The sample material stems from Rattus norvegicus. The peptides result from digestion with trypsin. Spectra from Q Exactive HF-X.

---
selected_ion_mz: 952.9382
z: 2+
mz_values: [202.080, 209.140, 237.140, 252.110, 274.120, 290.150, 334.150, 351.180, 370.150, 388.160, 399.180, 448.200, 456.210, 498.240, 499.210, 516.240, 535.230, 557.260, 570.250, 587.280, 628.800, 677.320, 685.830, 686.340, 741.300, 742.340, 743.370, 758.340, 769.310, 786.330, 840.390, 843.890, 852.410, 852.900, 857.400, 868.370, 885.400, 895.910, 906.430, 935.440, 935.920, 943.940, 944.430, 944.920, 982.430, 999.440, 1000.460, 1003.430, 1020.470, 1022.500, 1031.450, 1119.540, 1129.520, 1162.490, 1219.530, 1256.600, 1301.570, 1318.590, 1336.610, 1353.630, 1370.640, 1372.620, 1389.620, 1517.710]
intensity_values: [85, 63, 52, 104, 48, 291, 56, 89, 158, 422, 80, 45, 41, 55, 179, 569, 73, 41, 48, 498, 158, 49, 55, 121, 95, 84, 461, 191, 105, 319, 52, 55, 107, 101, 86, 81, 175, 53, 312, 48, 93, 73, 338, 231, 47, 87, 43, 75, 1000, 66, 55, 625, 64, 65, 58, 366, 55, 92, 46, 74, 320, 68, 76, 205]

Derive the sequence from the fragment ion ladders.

At charge 2+, a precursor m/z of 952.9382 gives a neutral mass of 1903.862 Da.

From a start of water plus a proton (19.018), the y ions read from the C-terminal end:
y2 290.150: +271.132 = possibly D + R (order not shown)
y4 516.240: +226.090 = possibly E + P (order not shown)
y5 587.280: +71.040 = A
y6 686.340: +99.060 = V
y7 743.370: +57.030 = G
y8 906.430: +163.060 = Y
y9 1020.470: +114.040 = N
y10 1119.540: +99.070 = V
y11 1256.600: +137.060 = H
y12 1370.640: +114.040 = N
y13 1517.710: +147.070 = F
How far from the last y ion to MH+? 387.16 = a stretch of undetermined residues

b fragments, read from the N-terminus, starting with one proton (1.007):
b2 202.080: +201.073 = possibly N + S (order not shown)
b3 388.160: +186.080 = W
b4 535.230: +147.070 = F
b6 786.330: +251.100 = possibly H + N (order not shown)
b7 885.400: +99.070 = V
b8 999.440: +114.040 = N
b9 1162.490: +163.050 = Y
b10 1219.530: +57.040 = G
b11 1318.590: +99.060 = V
b12 1389.620: +71.030 = A

That gives [gap 201.073]WFNHVNYGVA[gap 226.090][gap 271.132]; these steps do not settle the rest.

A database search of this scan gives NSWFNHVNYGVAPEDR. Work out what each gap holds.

NS weighs 201.075, for the gap of 201.073.
PE weighs 226.095, for the gap of 226.090.
DR weighs 271.128, for the gap of 271.132.
The peptide's calculated mass is 1903.860 Da.

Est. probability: 0.99
Assigned peaks: 1020.470 [y9], 1119.540 [y10], 516.240 [y4], 587.280 [y5], 743.370 [y7], 388.160 [b3], 1256.600 [y11], 944.430 [precursor-NH3++], 1370.640 [y12], 786.330 [b6], 906.430 [y8], 290.150 [y2], 1517.710 [y13], 758.340 [a6], 499.210 [y4-NH3], 885.400 [b7], 370.150 [b3-H2O], 628.800 [y11++], 686.340 [y6], 852.410 [y14++], 769.310 [b6-NH3], 252.110 [int(NH)], 1318.590 [b11], 999.440 [b8], 857.400 [a7], 202.080 [b2], 868.370 [b7-NH3], 1389.620 [b12], 1003.430 [y9-NH3], 1353.630 [y12-NH3], 943.940 [precursor-H2O++], 535.230 [b4], 1372.620 [b12-NH3], 1162.490 [b9], 1219.530 [b10], 843.890 [y14-NH3++], 1301.570 [b11-NH3], 685.830 [y12++], 895.910 [y15++], 677.320 [y12-NH3++], 274.120 [int(SW)], 570.250 [y5-NH3], 982.430 [b8-NH3], 448.200 [int(WFN)]